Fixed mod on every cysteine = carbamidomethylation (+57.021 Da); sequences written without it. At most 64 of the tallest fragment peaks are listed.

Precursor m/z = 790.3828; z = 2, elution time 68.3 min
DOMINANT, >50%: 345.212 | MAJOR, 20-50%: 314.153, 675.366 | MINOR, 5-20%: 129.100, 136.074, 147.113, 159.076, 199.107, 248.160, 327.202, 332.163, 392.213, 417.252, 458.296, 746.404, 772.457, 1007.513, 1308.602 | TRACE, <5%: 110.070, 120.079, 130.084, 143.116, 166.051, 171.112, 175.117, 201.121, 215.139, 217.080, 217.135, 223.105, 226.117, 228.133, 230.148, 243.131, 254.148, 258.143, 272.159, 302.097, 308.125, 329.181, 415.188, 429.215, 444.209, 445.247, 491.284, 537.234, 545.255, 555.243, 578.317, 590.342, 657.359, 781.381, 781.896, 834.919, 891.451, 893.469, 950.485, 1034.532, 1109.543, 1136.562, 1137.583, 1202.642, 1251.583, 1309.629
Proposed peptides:
  TGLGDEGGFAPSVGSTK (99%)
Modified residues: none
Calculated mass: 1578.7526 Da
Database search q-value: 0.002
Neutral mass: 1578.751 Da
Specificity: one end was not made by the enzyme
Order not fixed by the main ion series: T1-G2, G14-S15
Labelled peaks: 120.079: immonium F | 129.100: y1-H2O | 130.084: y1-NH3 | 147.113: y1 | 159.076: b2 | 228.133: internal GLG | 230.148: y2-H2O | 248.160: y2 | 254.148: b3-H2O | 272.159: b3 | 302.097: internal GDE | 329.181: b4 | 392.213: y4 | 444.209: b5 | 491.284: y5 | 555.243: b6-H2O | 578.317: y6 | 657.359: y7-H2O | 675.366: y7 | 746.404: y8 | 781.381: precursor-H2O++ | 893.469: y9 | 950.485: y10 | 1007.513: y11 | 1136.562: y12 | 1251.583: y13 | 1308.602: y14

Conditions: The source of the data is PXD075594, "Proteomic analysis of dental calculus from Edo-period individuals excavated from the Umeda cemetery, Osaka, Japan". Recorded for this sample: organism: Homo sapiens; material: dental calculus (archaeological). Protease for the digest: trypsin. The spectra come from Q Exactive Plus, and fragmentation was by HCD.